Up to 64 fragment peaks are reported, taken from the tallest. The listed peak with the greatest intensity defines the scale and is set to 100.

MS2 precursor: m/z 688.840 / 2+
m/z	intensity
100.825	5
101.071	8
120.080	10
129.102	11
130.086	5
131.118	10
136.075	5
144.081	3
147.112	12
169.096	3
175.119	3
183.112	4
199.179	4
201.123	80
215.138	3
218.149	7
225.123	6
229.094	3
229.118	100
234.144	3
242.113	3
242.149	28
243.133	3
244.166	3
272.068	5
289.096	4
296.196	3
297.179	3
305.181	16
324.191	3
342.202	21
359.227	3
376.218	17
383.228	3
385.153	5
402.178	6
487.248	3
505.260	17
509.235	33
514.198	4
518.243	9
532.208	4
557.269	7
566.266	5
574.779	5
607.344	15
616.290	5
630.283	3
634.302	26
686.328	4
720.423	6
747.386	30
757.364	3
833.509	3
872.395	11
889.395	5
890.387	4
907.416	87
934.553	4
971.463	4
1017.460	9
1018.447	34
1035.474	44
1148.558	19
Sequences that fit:
1) DLLQC(+57.02)LEEASAK (confidence 0.99)
Modifications: carbamidomethylation on C5; Calculated mass: 1375.6653 Da; Source protein: Inositol-1-monophosphatase (Mp_3g22450, A0AAF6B3L8); Protein's organism: Marchantia polymorpha; Residues the ladder does not order: D1-L2
Fragment matches: immonium Q (101.071), y1-H2O (129.102), y1-NH3 (130.086), y1 (147.112), a2 (201.123), int. LE-CO (215.138), y2 (218.149), int. LE-H2O (225.123), b2 (229.118), int. LQ (242.149), int. LE (243.133), int. QC(+57.02) (289.096), y3 (305.181), b3-H2O (324.191), b3 (342.202), y4 (376.218), int. LQC(+57.02) (402.178), y5-H2O (487.248), y5 (505.260), y9-H2O(2+) (509.235), y9(2+) (518.243), int. C(+57.02)LEE (532.208), y10-NH3(2+) (566.266), y10(2+) (574.779), y6-H2O (616.290), b5 (630.283), y6 (634.302), y7 (747.386), y8-NH3 (890.387), y8 (907.416), y9-H2O (1017.460), y9-NH3 (1018.447), y9 (1035.474), y10 (1148.558)

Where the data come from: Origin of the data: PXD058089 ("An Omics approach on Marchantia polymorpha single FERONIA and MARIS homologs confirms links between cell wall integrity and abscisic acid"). Sample source (organism): Marchantia polymorpha. Recorded for this sample: run type: fraction series; material: thallus with rhizoids; pooled conditions: Tak-1, Tak-2, Mpfer-1, Mpmri-1; extract: strong cation exchange fractionation; fraction: SCX fraction 6. Enzymatic digestion was performed using trypsin. The instrument was Q Exactive Plus, and the fragmentation method was HCD.